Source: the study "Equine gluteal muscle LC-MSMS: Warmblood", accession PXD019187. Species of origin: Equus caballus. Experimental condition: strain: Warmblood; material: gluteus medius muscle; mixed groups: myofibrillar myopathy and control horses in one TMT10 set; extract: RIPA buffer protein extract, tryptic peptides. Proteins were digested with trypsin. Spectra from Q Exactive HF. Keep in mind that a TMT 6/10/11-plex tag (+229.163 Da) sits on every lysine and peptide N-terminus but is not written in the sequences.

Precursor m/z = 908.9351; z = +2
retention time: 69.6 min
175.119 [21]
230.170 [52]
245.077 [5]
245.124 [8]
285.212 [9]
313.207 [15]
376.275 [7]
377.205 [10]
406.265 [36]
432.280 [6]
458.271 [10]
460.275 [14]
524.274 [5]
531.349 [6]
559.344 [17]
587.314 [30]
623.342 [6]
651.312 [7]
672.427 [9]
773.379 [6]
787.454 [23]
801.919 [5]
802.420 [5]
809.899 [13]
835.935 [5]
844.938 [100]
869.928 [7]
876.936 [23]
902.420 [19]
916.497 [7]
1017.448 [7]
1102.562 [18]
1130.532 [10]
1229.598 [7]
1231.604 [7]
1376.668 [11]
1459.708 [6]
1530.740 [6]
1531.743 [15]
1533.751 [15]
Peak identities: 175.119 -> y1 | 651.312 -> y5 | 377.205 -> b1 | 524.274 -> b2 | 623.342 -> b3 | 245.124 -> y2-NH3 | 458.271 -> y4-CH4SO | 587.314 -> y5-CH4SO | 773.379 -> y7-CH4SO | 902.420 -> y8-CH4SO | 1017.448 -> y9-CH4SO | 1130.532 -> y10-CH4SO | 1229.598 -> y11-CH4SO | 1376.668 -> y12-CH4SO | 460.275 -> b2-CH4SO | 559.344 -> b3-CH4SO | 672.427 -> b4-CH4SO | 787.454 -> b5-CH4SO | 916.497 -> b6-CH4SO | 1102.562 -> b8-CH4SO | 1231.604 -> b9-CH4SO | 876.936 -> precursor-CH4SO++ | 230.170 -> intact tag
Best candidate: M[Oxidation]FVLDEADEM[Oxidation]LSR [0.90]
PTMs: oxidation on M1 and oxidation on M10
Intensity explained: 56%
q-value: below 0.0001
Neutral mass: 1815.856 Da
Stretches of unproven order: L4-D8, E9-S12